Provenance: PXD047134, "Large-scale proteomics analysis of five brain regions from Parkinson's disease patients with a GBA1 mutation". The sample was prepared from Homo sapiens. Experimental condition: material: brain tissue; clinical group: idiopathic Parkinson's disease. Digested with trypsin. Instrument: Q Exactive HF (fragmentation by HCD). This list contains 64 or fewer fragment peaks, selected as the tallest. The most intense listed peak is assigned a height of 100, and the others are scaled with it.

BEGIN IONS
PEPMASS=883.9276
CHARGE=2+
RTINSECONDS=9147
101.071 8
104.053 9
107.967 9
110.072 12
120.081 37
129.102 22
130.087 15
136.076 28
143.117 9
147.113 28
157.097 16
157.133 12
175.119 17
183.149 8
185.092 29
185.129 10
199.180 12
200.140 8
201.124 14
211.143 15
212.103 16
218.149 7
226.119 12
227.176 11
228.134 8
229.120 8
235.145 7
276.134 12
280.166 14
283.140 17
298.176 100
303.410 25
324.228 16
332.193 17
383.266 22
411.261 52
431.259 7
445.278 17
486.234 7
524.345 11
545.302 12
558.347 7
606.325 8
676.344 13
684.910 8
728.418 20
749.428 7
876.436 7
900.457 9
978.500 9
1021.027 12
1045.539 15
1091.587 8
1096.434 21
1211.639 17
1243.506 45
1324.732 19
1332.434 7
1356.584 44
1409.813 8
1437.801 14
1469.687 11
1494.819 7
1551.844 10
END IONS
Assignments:
y1 +K	147.113
y4 +NAV	431.259
y5 +N	545.302
y6 +M	676.344
y10	1096.434
y11 +F	1243.506
y12 +I	1356.584
y13 +I	1469.687
b2 +SP	185.092
b3 +L	298.176
b4 +I	411.261
b5 +I	524.345
y1-18	129.102
y1-17	130.087
b3-18	280.166
a2	157.097
a4	383.266
PL-28 internal	183.149
LI-28 internal	199.180
PL internal	211.143
LI internal	227.176
PLI internal	324.228
immonium M	104.053
immonium F	120.081
Assignment: SPLIIFSDCDMNNAVK
Confidence in the match: very likely, 95%
Elemental formula: C76H123N19O25S2
Error: +1.6 ppm
Share of listed intensity explained: 55%
Backbone bonds with an ion: 9 of 15
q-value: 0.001
Taxon: Homo sapiens
Neutral mass: 1765.841 Da
Order not fixed by the main ion series: S1-P2, S7-D10, N13-V15